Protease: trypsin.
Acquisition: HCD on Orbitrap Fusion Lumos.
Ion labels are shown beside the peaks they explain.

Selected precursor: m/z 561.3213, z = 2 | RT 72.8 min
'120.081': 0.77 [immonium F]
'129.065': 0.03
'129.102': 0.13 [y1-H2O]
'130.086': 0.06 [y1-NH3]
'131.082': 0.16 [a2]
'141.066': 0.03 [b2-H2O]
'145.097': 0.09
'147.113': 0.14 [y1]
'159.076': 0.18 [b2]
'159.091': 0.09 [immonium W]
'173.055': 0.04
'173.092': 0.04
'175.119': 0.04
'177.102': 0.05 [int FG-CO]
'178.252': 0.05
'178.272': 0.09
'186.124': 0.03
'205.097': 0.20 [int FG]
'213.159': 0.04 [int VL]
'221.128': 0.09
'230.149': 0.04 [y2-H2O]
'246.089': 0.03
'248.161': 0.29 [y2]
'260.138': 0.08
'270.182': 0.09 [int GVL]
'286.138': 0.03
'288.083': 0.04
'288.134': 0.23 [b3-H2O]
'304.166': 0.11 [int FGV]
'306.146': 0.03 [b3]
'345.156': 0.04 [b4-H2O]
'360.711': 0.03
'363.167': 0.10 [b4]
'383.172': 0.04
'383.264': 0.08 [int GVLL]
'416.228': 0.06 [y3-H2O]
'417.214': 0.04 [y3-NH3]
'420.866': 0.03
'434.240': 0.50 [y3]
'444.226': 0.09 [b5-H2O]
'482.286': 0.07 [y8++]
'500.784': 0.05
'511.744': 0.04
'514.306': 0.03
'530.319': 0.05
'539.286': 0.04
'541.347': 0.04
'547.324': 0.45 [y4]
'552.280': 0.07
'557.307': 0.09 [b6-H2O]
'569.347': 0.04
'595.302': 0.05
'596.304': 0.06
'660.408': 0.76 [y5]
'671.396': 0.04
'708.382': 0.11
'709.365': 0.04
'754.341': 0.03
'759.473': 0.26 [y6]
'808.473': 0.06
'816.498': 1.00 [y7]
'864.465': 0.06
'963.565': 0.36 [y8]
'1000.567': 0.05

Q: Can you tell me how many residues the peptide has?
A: Peptide length = 10 residues.

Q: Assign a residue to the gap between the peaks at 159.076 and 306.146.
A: The difference is 147.070, which corresponds to phenylalanine (F), residue mass 147.068.

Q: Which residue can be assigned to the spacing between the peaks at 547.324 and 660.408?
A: The observed gap, 113.084, agrees with the residue mass of leucine or isoleucine (L/I), 113.084.

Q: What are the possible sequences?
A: GTFGVLLWTK - secure

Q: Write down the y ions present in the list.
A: y1, y2, y3, y4, y5, y6, y7 and y8.